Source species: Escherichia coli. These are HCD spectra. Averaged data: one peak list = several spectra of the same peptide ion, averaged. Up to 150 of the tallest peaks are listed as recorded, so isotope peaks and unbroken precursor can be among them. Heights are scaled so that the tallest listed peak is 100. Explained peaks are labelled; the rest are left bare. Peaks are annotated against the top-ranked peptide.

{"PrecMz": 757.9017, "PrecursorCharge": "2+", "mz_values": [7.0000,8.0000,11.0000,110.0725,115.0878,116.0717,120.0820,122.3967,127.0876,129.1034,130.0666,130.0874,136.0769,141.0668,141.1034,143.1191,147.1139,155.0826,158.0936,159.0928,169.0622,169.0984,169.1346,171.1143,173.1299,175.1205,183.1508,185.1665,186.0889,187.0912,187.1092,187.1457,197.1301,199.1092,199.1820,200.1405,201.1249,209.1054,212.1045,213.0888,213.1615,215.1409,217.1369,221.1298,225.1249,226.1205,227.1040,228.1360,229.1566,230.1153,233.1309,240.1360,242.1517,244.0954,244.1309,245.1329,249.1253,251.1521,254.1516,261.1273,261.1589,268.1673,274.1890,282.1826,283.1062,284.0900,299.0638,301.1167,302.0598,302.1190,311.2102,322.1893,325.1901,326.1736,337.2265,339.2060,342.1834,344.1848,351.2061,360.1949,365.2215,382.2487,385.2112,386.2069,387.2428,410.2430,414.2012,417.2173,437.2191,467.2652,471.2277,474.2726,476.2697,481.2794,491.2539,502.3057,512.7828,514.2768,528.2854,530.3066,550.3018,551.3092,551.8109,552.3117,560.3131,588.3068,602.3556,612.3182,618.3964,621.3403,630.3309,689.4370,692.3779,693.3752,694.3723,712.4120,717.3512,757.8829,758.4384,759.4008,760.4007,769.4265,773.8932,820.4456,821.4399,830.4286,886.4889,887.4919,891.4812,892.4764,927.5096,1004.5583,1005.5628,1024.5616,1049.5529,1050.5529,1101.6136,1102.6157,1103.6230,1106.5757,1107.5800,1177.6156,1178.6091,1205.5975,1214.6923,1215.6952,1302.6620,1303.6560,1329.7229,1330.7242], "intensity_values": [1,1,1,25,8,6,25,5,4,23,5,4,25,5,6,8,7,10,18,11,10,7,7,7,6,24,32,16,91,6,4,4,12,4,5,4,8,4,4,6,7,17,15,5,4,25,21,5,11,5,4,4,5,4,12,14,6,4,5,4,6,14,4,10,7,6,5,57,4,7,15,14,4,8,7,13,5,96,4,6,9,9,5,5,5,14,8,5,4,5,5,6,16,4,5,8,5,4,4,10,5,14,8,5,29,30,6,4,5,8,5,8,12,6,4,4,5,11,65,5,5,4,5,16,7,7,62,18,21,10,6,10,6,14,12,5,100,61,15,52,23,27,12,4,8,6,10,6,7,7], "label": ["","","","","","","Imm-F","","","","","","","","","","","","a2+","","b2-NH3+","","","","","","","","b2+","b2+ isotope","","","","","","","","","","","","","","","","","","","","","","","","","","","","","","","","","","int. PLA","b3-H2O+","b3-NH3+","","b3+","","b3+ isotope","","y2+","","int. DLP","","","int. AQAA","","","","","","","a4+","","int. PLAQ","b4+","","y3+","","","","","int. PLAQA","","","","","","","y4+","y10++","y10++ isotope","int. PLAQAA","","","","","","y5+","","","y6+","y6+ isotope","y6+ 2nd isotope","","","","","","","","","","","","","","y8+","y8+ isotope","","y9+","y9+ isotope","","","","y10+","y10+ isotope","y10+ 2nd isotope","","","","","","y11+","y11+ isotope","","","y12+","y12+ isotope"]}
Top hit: NADLPLAQAAIDRF
Est. probability: 0.99
Calculated mass: 1513.7889 Da; Explained intensity: 33%; Cleavages seen: 10 of 13